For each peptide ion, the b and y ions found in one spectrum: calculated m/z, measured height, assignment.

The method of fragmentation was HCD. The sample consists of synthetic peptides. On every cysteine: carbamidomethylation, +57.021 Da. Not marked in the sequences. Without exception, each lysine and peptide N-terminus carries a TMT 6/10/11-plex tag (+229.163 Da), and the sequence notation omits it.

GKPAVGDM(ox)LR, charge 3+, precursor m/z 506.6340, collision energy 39
175.119 29% y1, 287.192 3% b1
288.203 6% y2, 322.728 16% b2++
406.773 16% b4++, 435.238 6% y3
456.308 12% b5++, 484.818 7% b6++
542.332 100% b7++, 607.287 1% y5
615.849 6% b8++, 616.355 4% y9++
672.391 3% b9++, 874.445 2% y8

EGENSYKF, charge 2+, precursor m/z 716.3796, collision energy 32
359.213 48% b1, 416.234 13% b2
523.344 33% y2, 545.277 40% b3
633.840 100% b7++, 659.320 38% b4
686.407 31% y3, 746.352 32% b5
773.440 29% y4, 887.482 50% y5
909.415 38% b6, 1016.525 15% y6
1073.547 89% y7

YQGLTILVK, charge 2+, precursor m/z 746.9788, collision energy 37
376.276 100% y1, 393.234 48% b1
475.344 43% y2, 521.292 38% b2
578.314 31% b3, 588.428 51% y3
691.398 34% b4, 701.512 18% y4
792.445 53% b5, 802.560 29% y5
905.529 49% b6, 915.644 8% y6
972.665 20% y7, 1018.613 41% b7
1100.724 16% y8, 1117.682 27% b8

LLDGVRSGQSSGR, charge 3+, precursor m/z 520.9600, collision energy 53
175.119 86% y1, 232.140 24% y2
319.172 18% y3, 343.254 100% b1
406.204 26% y4, 456.338 45% b2
495.757 16% y10++, 534.263 8% y5
571.365 89% b3, 591.284 22% y6
628.387 53% b4, 678.317 40% y7
727.455 6% b5, 834.418 7% y8

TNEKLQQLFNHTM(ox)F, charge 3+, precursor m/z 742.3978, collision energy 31
166.086 4% y1, 313.122 17% y2
331.218 4% b1, 414.169 17% y3
466.284 7% b4++, 522.826 11% b5++
551.228 9% y4, 574.303 4% b3
586.856 20% b6++, 650.885 44% b7++
665.271 6% y5, 707.427 50% b8++
780.961 48% b9++, 812.340 2% y6
837.983 100% b10++, 906.512 28% b11++
925.424 2% y7, 957.036 7% b12++

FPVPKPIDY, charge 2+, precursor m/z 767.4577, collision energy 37
297.108 2% y2, 377.239 78% b1
474.291 14% b2, 481.281 2% y6++
507.245 12% y4, 514.339 24% b5++
562.865 2% b6++, 573.360 36% b3
579.342 1% y8++, 619.407 8% b7++
676.921 38% b8++, 864.503 9% y5
961.556 100% y6, 1027.670 2% b5
1060.624 5% y7, 1157.677 37% y8

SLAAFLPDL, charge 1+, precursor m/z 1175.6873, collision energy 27
317.202 3% b1, 344.182 5% y3
430.286 8% b2, 457.266 2% y4
501.323 16% b3, 572.361 33% b4
719.429 74% b5, 832.513 100% b6
1044.593 10% b8

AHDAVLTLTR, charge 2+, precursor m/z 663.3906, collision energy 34
175.119 79% y1, 276.167 9% y2
301.207 80% b1, 362.203 33% b5++
389.251 6% y3, 418.745 10% b6++
438.266 29% b2, 469.269 9% b7++
490.298 12% y4, 513.291 5% y9++
553.293 100% b3, 603.382 11% y5
624.330 28% b4, 702.451 9% y6
723.399 34% b5, 773.488 68% y7
836.483 20% b6, 888.515 20% y8
937.530 5% b7, 1025.574 18% y9
1050.615 4% b8

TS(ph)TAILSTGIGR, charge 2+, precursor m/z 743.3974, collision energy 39
175.119 100% y1, 232.140 7% y2
331.218 20% b1, 345.224 2% y3
352.208 1% y7++, 402.246 9% y4
503.294 7% y5, 590.326 18% y6
670.301 5% b4, 703.410 73% y7
783.385 5% b5, 816.494 11% y8
887.531 7% y9, 896.469 2% b6
988.579 6% y10

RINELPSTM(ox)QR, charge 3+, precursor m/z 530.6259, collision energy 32
175.119 22% y1, 193.639 3% b1++
250.181 1% b2++, 303.178 5% y2
307.203 6% b3++, 368.176 22% y6++
371.724 100% b4++, 386.271 1% b1
428.266 71% b5++, 450.213 2% y3
476.793 13% b6++, 520.309 22% b7++
551.261 5% y4, 570.832 31% b8++
638.293 15% y5, 644.350 14% b9++
708.379 10% b10++, 735.345 75% y6
742.441 21% b4, 848.429 9% y7
855.525 18% b5, 1039.610 2% b7
1140.657 3% b8

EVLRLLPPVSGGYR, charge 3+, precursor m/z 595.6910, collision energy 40
175.119 56% y1, 359.213 28% b1
364.237 95% b4++, 368.193 15% y7++
395.204 3% y3, 416.719 34% y8++
420.779 25% b5++, 452.225 9% y4
458.281 48% b2, 477.321 47% b6++
525.847 19% b7++, 539.257 31% y5
571.365 27% b3, 574.374 16% b8++
607.854 3% y11++, 623.908 11% b9++
638.326 15% y6, 664.396 3% y12++
667.424 11% b10++, 695.935 12% b11++
713.930 11% y13++, 724.445 22% b12++
727.466 5% b4, 735.378 62% y7
805.977 7% b13++, 832.431 100% y8
840.550 4% b5, 945.515 16% y9
953.635 6% b6, 1058.599 15% y10
1426.853 2% y13, 1447.883 1% b12

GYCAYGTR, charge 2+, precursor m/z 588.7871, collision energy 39
175.119 100% y1, 276.167 8% y2
287.192 25% b1, 333.188 15% y3
450.255 28% b2, 496.251 12% y4
567.289 32% y5, 610.286 58% b3
681.323 92% b4, 727.319 14% y6
844.386 36% b5, 890.383 9% y7
901.408 32% b6, 1002.455 18% b7